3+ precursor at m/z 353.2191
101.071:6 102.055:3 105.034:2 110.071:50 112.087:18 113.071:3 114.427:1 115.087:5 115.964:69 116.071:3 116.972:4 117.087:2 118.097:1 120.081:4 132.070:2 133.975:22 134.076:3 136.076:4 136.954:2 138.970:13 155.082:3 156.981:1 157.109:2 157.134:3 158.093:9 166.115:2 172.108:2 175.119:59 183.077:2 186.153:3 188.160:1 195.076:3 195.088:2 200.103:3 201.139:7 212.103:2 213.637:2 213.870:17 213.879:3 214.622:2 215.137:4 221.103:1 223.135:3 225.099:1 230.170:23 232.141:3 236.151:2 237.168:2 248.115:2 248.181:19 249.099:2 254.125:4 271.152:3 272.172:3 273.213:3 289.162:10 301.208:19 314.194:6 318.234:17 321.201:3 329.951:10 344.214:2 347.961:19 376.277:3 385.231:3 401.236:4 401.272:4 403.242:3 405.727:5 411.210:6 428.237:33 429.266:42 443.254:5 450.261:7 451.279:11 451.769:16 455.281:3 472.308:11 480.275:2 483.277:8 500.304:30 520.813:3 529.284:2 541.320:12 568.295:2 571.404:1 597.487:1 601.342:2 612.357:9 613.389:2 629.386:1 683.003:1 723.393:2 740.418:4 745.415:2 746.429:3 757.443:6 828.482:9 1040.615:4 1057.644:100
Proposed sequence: [TMT6plex]-AQAINRR (90%)
PTMs: a TMT 6/10/11-plex tag on the N-terminus; Precursor error: -0.0 ppm; Backbone bonds with an ion: 6 of 6; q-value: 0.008; Observed mass: 1056.635 Da; Stretches of unproven order: none
Assignments: 101.071 immonium Q, 112.087 immonium R-NH3, 157.109 y(1)-H2O, 158.093 y(1)-NH3, 166.115 y(2)++, 175.119 y(1), 214.622 y(3)-NH3++, 223.135 y(3)++, 230.170 tag ion, 273.213 a(1), 301.208 b(1), 314.194 y(2)-NH3, 401.272 a(2), 428.237 y(3)-NH3, 429.266 b(2), 472.308 a(3), 483.277 b(3)-NH3, 500.304 b(3), 541.320 y(4)-NH3, 612.357 y(5)-NH3, 613.389 b(4), 629.386 y(5), 740.418 y(6)-NH3, 757.443 y(6), 1057.644 precursor

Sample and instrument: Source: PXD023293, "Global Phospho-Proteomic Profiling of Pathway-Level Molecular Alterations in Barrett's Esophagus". Origin (species): Homo sapiens. Conditions of this sample: material: esophageal biopsy; multiplexed: Barrett's esophagus, paired adjacent normal and non-Barrett's control biopsies. Digestion was done with trypsin. Measured on Q Exactive HF-X. Fragments with a clear isotope pattern were recalculated as singly charged ions.